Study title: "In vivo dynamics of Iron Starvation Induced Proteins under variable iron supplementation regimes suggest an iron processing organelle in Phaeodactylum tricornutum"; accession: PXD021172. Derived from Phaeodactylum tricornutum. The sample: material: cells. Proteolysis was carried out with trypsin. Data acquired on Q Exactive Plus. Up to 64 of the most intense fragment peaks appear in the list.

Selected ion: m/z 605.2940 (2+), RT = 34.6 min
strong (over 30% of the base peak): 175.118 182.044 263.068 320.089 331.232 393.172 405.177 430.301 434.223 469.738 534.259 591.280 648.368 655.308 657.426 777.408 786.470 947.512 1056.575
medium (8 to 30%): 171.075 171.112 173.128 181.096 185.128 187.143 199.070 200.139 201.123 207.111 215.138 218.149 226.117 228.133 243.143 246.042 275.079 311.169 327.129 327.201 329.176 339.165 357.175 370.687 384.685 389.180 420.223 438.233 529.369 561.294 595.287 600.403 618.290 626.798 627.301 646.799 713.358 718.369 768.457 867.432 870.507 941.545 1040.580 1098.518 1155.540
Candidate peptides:
1) DM[Oxidation]GIETIATSR (0.99)
Modified residues: oxidation on M2; Chemical formula: C48H84N14O20S; Calculated monoisotopic mass: 1208.5707 Da; Precursor error: +2.3 ppm; Matched intensity: 19%; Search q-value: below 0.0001; Protein: NAD(P)-binding domain-containing protein (PTTT1_LOCUS37925, A0A8J9X9U8); Position in protein: 107-117; Species: Phaeodactylum tricornutum; Order not fixed by the main ion series: D1-M2, T6-S10
Assignments: 175.118: y1 | 199.070: b2-CH4SO | 263.068: b2 | 320.089: b3 | 648.368: y6 | 777.408: y7 | 947.512: y9